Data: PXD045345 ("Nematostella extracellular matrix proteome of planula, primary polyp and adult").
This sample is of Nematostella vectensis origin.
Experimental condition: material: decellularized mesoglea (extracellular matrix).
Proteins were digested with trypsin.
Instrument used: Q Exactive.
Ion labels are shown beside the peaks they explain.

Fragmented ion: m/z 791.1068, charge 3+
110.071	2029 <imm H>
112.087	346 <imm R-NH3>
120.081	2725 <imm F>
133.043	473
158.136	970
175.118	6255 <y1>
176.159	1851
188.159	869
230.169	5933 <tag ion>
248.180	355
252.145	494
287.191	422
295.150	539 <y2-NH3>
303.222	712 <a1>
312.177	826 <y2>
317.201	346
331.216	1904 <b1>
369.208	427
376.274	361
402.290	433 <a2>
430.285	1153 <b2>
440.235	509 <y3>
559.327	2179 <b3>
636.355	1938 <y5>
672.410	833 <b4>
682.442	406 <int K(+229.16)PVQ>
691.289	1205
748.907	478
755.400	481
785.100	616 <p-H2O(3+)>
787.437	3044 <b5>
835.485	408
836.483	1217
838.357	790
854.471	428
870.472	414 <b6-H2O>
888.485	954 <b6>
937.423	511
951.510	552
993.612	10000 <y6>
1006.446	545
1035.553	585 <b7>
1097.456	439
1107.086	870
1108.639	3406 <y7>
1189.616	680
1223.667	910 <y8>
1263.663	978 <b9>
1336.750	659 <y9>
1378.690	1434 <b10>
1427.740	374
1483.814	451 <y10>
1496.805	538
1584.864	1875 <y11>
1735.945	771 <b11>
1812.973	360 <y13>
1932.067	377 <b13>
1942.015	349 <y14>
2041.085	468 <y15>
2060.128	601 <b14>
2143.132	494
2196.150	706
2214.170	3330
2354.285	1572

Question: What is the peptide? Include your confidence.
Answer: (+229.16)-TVELDTFLDDK(+229.16)PVQHR 99%